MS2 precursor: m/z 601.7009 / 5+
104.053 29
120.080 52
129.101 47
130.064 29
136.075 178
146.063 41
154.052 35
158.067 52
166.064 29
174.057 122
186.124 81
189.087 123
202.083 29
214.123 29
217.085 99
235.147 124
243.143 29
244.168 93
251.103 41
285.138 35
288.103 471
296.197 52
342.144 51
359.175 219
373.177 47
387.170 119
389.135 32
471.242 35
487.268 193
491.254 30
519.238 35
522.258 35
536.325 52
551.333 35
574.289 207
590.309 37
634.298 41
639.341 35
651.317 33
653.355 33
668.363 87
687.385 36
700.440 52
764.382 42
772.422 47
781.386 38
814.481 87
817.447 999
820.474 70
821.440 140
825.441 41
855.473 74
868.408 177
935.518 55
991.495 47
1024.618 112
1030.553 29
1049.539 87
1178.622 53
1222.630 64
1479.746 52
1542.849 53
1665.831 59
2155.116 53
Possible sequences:
1) VALKYDMIDYQDASNVDDKGVQFTIR: about even
Peak labels: imm. Y = 136.075, b7 = 821.440, b9 = 1049.539, y3-H2O 2+ = 186.124, y7 = 820.474, y10 = 1178.622, imm. F = 120.080, y4 = 536.325, y11 2+ = 639.341, imm. M = 104.053

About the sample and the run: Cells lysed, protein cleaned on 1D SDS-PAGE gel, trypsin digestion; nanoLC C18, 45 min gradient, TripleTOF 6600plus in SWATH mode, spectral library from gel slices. Sample details: organism: Schwanniomyces etchellsii; strain: CECT 11406; material: yeast cells. The enzyme used for digestion was trypsin. Data were collected on TripleTOF 6600+.